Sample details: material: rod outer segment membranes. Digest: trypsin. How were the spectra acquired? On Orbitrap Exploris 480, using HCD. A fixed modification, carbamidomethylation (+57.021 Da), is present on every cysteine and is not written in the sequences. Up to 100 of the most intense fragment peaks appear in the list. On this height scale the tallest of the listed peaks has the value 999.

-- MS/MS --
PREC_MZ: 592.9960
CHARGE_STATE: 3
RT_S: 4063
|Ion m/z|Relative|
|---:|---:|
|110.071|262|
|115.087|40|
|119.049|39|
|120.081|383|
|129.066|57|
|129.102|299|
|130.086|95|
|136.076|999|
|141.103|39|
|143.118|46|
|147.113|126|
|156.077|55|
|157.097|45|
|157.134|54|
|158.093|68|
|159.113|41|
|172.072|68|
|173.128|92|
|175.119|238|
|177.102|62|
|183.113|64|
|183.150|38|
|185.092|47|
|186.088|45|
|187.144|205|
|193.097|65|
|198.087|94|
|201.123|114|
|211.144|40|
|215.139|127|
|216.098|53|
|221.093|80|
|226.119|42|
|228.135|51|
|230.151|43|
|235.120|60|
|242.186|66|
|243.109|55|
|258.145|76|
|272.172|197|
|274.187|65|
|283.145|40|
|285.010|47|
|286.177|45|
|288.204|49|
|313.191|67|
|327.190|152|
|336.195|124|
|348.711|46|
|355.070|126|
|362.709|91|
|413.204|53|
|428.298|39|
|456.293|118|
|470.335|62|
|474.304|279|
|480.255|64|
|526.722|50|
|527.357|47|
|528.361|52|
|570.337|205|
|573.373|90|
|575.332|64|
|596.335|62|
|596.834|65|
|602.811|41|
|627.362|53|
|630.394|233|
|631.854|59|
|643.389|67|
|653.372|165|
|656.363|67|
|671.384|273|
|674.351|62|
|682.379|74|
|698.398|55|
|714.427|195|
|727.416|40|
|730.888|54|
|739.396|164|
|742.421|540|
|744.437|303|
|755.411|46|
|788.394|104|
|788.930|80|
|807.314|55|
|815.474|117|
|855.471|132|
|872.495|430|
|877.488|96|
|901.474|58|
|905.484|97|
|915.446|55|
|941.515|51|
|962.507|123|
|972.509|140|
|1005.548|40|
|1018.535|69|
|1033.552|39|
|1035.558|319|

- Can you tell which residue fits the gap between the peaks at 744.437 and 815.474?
  The distance between the peaks is 71.037, which fits the residue mass of alanine (A), 71.037.

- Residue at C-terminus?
  R = arginine.

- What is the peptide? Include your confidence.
  RVTVNTAYGANGVSVLR 99%

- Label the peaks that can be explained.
  175.119 -> y1+, 288.204 -> y2+, 474.304 -> y4+, 573.373 -> y5+, 630.394 -> y6+, 744.437 -> y7+, 815.474 -> y8+, 872.495 -> y9+, 1035.558 -> y10+, 456.293 -> b4+, 570.337 -> b5+, 671.384 -> b6+, 336.195 -> b6++, 742.421 -> b7+, 905.484 -> b8+, 962.507 -> b9+, 1033.552 -> b10+, 602.811 -> b12++, 158.093 -> y1-NH3+, 727.416 -> y7-NH3+, 855.471 -> y9-NH3+, 1018.535 -> y10-NH3+, 120.081 -> b2-NH3++, 653.372 -> b6-H2O+, 327.190 -> b6-H2O++, 362.709 -> b7-H2O++, 428.298 -> a4+, 643.389 -> a6+, 714.427 -> a7+, 877.488 -> a8+, 1005.548 -> a10+, 129.066 -> int GA, 129.102 -> int GV-CO, 157.097 -> int GV, 172.072 -> int NG, 173.128 -> int VT-CO, 183.113 -> int VT-H2O, 186.088 -> int AN, 193.097 -> int YG-CO, 198.087 -> int NT-H2O, 201.123 -> int VT, 216.098 -> int NT, 221.093 -> int YG, 243.109 -> int GAN, 286.177 -> int VSV, 136.076 -> imm(Y)

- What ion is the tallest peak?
  That peak, m/z 136.076, is imm(Y): the immonium ion of tyrosine.

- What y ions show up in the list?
  y1, y2, y4, y5, y6, y7, y8, y9 and y10.

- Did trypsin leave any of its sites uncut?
  The count is 1, after R1.

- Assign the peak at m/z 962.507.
  m/z 962.507 is due to b9+, that is, the first 9 residues (RVTVNTAYG), charge 1+.